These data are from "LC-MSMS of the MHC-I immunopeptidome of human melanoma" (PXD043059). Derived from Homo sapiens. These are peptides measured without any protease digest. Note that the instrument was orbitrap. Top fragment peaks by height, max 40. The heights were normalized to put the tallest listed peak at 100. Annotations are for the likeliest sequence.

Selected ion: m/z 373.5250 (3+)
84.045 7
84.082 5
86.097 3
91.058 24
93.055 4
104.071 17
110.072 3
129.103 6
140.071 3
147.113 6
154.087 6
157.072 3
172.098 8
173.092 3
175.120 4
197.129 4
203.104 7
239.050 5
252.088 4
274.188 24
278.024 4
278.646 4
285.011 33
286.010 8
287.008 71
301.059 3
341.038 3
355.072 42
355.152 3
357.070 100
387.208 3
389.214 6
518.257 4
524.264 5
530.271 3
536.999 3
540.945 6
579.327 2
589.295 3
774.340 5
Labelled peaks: [(175.120, "y1 +R"), (274.188, "y2 +V"), (389.214, "y3 +D"), (518.257, "y4 +E"), (589.295, "y5 +A"), (524.264, "y9++"), (530.271, "b5"), (84.045, "imm(E-H2O)")]
Ranked matches:
- ASRSQAEDVR	0.90
Mass error: +5.0 ppm
Explained intensity: 13%
Backbone bonds with an ion: 6 of 9
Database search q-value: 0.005
Protein match: Isocitrate dehydrogenase [NAD] subunit beta, mitochondrial (IDH3B, O43837)
Measured neutral mass: 1117.553 Da
Residues whose order the peaks leave open: S2-Q5